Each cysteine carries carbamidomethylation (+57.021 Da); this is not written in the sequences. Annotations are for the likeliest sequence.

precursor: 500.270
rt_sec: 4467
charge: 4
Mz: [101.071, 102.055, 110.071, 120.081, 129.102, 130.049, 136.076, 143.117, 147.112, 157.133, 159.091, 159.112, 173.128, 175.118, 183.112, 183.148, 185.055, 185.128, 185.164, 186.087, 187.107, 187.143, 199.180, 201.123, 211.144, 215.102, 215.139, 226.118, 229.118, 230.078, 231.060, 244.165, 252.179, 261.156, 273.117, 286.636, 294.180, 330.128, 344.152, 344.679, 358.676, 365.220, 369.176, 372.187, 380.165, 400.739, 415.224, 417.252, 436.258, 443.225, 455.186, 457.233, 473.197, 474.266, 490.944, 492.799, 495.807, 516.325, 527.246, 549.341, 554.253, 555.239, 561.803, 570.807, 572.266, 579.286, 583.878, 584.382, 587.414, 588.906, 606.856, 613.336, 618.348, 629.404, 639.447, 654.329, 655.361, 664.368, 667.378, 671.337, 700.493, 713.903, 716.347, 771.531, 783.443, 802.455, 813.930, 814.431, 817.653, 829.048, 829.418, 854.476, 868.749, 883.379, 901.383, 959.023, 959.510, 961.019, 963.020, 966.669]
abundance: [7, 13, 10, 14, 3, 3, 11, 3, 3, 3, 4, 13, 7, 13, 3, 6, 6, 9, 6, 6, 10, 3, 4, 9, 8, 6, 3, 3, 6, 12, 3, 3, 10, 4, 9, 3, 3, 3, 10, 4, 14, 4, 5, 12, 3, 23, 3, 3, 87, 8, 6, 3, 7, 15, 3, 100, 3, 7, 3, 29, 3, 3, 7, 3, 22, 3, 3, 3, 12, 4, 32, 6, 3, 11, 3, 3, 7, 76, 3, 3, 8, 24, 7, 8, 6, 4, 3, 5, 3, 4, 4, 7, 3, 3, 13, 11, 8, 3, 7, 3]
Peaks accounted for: y1 +R (175.118), y4 +PTT (474.266), y6^2 +VR (365.220), y7^2 +A (400.739), y8^2 +A (436.258), y9^2 +L (492.799), y10^2 +I (549.341), y11^2 +D (606.856), y12^2 +D (664.368), y13^2 +V (713.903), b2 +VS (187.107), b4 +GQ (372.187), b5 +A (443.225), b6 +E (572.266), b7 +V (671.337), b9 +DD (901.383), y5-17 (613.336), y7-17 (783.443), y8-17 (854.476), y12-18^2 (655.361), b3-18 (226.118), b6-18 (554.253), b6-17 (555.239), b9-18 (883.379), a2 (159.112), internal LA-28 (157.133), internal LA (185.128), internal GQ (186.087), internal EV-28 (201.123), internal VD (215.102), internal EV (229.118), internal DD (231.060), internal SGQ (273.117), internal VDD (330.128), imm(Q) (101.071), imm(E) (102.055)
ID: VSGQAEVDDILAAVRPTTR, probability 99%
Molecular formula: C84H144N26O30; Species: Homo sapiens; Observed mass: 1997.051 Da; Stretches of unproven order: V1-S2, G3-Q4, V14-R15, P16-T18

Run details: The origin of the sample is Homo sapiens. Recorded for this sample: extract: whole proteome; method: triplex SILAC (light/medium/heavy), basic reversed-phase fractionation, Q Exactive; silac mix: light lenalidomide 1 uM, medium lenalidomide 10 uM, heavy DMSO; fraction: 12. Proteolysis: trypsin. Fragmentation = HCD.